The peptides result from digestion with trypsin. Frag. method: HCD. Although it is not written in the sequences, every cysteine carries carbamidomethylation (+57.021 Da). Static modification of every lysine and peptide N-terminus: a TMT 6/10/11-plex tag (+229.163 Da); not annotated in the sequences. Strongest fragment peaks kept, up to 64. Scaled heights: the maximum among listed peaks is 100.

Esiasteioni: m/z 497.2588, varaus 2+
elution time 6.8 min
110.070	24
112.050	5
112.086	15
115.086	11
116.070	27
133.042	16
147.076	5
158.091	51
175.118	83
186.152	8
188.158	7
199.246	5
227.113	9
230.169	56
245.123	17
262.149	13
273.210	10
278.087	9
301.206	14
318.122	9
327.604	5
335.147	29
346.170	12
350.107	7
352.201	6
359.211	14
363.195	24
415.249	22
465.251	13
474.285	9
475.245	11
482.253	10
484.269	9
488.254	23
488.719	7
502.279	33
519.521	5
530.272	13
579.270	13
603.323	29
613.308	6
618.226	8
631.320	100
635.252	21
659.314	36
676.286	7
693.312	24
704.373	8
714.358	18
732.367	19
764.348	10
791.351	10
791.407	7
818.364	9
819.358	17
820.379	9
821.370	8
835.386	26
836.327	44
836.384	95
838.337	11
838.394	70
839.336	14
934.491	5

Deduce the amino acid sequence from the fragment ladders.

From precursor m/z 497.2588 and charge 2+, the neutral mass comes to 992.503 Da.

In the y series, reading runs from the C-terminus and begins at water plus a proton (19.018):
y1 175.118: +156.100 = R
y2 262.149: +87.031 = S
y3 363.195: +101.046 = T
y5 579.270: +216.075 = tentatively D + T, or E + S, order unknown
y6 693.312: +114.042 = N
Last y -> MH+ (whole peptide): 300.20 = A with the terminal +229.16

b series (read from the N-terminus; start 1.007, a proton):
b1 301.206: +300.199 = A with the terminal +229.16
b2 415.249: +114.043 = N
b3 502.279: +87.030 = S
b4 631.320: +129.041 = E
b5 732.367: +101.047 = T
MH+ - H2O - last b ion: 243.13 = tentatively R + S, order unknown

It matches ANSETSR, which is 992.509 Da by calculation.

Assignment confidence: 99%
Explained peaks: y1 +R 175.118, y2 +S 262.149, y3 +T 363.195, y5 +SE 579.270, y6 +N 693.312, b1 +A 301.206, b2 +N 415.249, b3 +S 502.279, b4 +E 631.320, b5 +T 732.367, y1-NH3 158.091, y2-NH3 245.123, y3-NH3 346.170, y6-NH3 676.286, b3-H2O 484.269, b4-H2O 613.308, b5-H2O 714.358, a1 273.210, a3 474.285, a4 603.323, a5 704.373, parent-H2O(2+) 488.254, imm(R-NH3) 112.086, whole tag 230.169